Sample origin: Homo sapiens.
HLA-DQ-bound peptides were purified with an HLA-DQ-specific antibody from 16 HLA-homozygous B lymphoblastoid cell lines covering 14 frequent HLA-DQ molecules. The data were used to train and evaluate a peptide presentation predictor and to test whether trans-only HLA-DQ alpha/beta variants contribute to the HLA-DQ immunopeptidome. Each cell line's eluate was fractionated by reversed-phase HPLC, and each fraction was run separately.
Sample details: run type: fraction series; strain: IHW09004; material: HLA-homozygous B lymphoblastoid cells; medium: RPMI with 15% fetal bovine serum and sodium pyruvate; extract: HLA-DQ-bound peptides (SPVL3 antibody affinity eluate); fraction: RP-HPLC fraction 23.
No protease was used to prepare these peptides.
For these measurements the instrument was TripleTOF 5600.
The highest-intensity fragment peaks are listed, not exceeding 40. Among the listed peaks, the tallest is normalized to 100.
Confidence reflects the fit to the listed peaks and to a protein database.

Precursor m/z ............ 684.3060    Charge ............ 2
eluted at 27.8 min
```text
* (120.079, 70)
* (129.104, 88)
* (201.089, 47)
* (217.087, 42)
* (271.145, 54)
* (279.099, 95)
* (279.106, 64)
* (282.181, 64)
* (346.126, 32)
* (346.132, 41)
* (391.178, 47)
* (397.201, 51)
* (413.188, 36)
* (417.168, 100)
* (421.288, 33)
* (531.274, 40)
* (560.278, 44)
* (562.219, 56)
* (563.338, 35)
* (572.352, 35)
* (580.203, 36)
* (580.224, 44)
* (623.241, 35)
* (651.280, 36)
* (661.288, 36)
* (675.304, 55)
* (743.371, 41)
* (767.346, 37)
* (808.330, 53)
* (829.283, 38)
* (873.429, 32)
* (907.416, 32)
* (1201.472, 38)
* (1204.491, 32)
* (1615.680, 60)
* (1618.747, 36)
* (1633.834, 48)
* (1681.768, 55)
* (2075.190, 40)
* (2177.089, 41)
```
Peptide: SEEAYIDPIAME (almost certain, 99%)
Modified residues: none
Molecular formula: C59H90N12O23S
Theoretical neutral mass: 1366.5962 Da
Precursor mass error: +0.9 ppm
Cleavages seen: 7 of 11
Measured neutral mass: 1366.597 Da
Order taken from the database: S1-E2, P8-A10, M11-E12
Fragment ions: y2 +ME = 279.099, y5 +PIA = 560.278, y6 +D = 675.304, b2 +SE = 217.087, b3 +E = 346.126, b4 +A = 417.168, b5 +Y = 580.224, b7 +ID = 808.330, b5-H2O = 562.219, int. PIA = 282.181